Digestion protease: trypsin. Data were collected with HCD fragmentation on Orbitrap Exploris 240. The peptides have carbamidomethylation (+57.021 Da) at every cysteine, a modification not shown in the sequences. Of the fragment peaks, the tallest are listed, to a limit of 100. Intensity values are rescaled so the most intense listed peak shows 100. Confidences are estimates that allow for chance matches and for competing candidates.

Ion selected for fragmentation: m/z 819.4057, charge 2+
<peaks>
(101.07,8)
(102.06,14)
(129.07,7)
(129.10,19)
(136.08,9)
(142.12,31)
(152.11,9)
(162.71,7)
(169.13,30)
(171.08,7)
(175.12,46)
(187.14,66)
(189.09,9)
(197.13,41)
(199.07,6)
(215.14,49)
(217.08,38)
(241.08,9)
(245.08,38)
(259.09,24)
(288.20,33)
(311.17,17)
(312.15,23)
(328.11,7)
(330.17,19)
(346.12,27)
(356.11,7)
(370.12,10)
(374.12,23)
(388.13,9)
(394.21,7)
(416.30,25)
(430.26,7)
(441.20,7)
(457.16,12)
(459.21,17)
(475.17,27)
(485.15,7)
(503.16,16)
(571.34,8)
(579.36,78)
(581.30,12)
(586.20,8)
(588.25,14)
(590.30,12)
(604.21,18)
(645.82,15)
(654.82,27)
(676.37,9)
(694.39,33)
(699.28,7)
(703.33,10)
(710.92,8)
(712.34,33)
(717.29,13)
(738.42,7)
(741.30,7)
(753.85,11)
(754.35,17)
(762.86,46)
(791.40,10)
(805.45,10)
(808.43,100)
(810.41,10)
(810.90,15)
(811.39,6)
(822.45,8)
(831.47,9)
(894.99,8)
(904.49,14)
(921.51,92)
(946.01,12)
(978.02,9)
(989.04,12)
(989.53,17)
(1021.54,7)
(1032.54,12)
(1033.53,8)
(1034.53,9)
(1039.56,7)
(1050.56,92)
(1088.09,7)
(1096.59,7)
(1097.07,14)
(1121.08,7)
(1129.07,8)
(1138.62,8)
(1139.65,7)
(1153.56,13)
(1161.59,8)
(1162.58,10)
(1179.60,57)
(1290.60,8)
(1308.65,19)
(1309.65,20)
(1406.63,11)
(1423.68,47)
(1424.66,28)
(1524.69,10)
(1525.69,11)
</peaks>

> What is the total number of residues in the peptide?
13 residues.

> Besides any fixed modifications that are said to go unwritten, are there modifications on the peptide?
No.

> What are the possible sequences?
ITDEEELNDYKLR (prob. 0.99)

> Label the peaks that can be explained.
immonium E = 102.06, immonium Y = 136.08, y1 = 175.12, a2 = 187.14, int. TD-28 = 189.09, b2-18 = 197.13, int. TD-18 = 199.07, b2 = 215.14, int. TD = 217.08, int. EE-18 = 241.08, int. DE = 245.08, int. EE = 259.09, y2 = 288.20, b3-18 = 312.15, int. TDE-18 = 328.11, b3 = 330.17, int. TDE = 346.12, int. DEE-18 = 356.11, int. EEE-18 = 370.12, int. DEE = 374.12, int. EEE = 388.13, y3 = 416.30, b4-18 = 441.20, b4 = 459.21, int. TDEE = 475.17, int. DEEE = 503.16, y4 = 579.36, y9-18^2 = 581.30, b5 = 588.25, y9^2 = 590.30, y10-18^2 = 645.82, y10^2 = 654.82, y5-18 = 676.37, y5 = 694.39, b6-18 = 699.28, y11-18^2 = 703.33, y11^2 = 712.34, b6 = 717.29, y12-18^2 = 753.85, y12-17^2 = 754.35, y12^2 = 762.86, y6-17 = 791.40, y6 = 808.43, p-18^2 = 810.41, p-17^2 = 810.90, y7-17 = 904.49, y7 = 921.51, y8-18 = 1032.54, y8-17 = 1033.53, y8-17 iso1 = 1034.53, y8 = 1050.56, y9-18 = 1161.59, y9-17 = 1162.58, y9 = 1179.60, y10 = 1308.65, y10 iso1 = 1309.65, y11-17 = 1406.63, y11 = 1423.68